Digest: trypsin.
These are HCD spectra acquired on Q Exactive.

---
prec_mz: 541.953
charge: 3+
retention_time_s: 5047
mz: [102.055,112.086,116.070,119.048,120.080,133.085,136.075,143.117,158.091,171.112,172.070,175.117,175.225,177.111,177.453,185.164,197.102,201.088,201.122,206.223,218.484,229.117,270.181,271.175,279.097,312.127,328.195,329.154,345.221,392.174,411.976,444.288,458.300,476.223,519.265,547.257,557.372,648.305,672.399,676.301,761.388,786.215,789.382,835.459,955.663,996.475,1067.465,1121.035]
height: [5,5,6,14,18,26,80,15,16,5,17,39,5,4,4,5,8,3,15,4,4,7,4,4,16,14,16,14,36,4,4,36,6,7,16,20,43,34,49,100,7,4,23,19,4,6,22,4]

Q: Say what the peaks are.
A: 676.301 b6 | 136.075 imm(Y) | 672.399 y6 | 557.372 y5 | 175.117 y1 | 444.288 y4 | 345.221 y3 | 648.305 a6 | 789.382 b7 | 1067.465 b9 | 547.257 b5 | 835.459 y7 | 120.080 imm(F) | 158.091 y1-NH3 | 519.265 a5 | 328.195 y3-NH3 | 279.097 internal YD | 201.122 internal DL-CO | 143.117 internal GI-CO | 329.154 b3 | 312.127 b3-NH3 | 197.102 b2-NH3 | 476.223 b4 | 761.388 a7 | 229.117 internal DL | 171.112 internal GI | 102.055 imm(E) | 112.086 imm(R-NH3) | 271.175 y2-NH3 | 270.181 internal LVG

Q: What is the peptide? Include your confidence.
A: GRDFAEIYDLVGIR
Estimated confidence: 99%
Other candidates: none close

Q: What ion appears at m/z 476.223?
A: m/z 476.223 is labelled b4, which refers to the first 4 residues (GRDF), charge 1+.

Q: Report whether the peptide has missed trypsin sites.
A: The sequence shows 1: after R2.